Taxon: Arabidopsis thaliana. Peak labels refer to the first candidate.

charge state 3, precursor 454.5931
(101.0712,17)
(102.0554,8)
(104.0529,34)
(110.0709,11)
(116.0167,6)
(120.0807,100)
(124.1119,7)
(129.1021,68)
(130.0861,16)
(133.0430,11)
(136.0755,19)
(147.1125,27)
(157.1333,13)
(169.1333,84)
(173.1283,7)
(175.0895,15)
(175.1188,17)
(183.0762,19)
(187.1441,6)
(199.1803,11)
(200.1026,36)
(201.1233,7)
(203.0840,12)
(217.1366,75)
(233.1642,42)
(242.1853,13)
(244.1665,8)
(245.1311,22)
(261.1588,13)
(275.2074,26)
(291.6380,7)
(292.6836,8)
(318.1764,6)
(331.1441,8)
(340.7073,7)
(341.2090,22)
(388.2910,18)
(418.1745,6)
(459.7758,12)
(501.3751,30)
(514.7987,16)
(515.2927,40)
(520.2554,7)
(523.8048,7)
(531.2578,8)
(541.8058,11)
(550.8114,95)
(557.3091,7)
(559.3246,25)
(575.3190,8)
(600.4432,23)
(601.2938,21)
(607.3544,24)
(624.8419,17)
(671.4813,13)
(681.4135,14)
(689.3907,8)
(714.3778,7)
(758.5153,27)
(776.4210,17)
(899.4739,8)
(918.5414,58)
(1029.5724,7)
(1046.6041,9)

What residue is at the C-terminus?
K, that is, lysine.

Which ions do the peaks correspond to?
{"y10-NH3^2+": 550.8114, "a2": 217.1366, "y1-H2O": 129.1021, "y8": 918.5414, "y9-NH3^2+": 515.2927, "int AQ": 200.1026, "Imm-M": 104.0529, "y4": 501.3751, "y1": 147.1125, "y7": 758.5153, "y2": 275.2074, "y10^2+": 559.3246, "y5": 600.4432, "b2": 245.1311, "y3": 388.2910, "y11^2+": 624.8419, "Imm-Q": 101.0712, "y9-H2O^2+": 514.7987, "y1-NH3": 130.0861, "int MA-CO": 175.0895, "y6": 671.4813, "int LK": 242.1853, "y8^2+": 459.7758, "int MA": 203.0840, "Imm-C(cam)": 133.0430, "y9": 1046.6041, "int MAQ": 331.1441, "y9^2+": 523.8048, "y9-NH3": 1029.5724, "int C[+57.0215]SAV": 418.1745}

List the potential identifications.
IMAQC[+57.0215]SAVLLKK (0.99)

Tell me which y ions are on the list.
y1, y2, y3, y4, y5, y6, y7, y8, y9, y10 and y11.

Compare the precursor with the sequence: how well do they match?
Theory gives m/z 454.5930; the error is then +0.3 ppm.

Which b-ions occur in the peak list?
b2.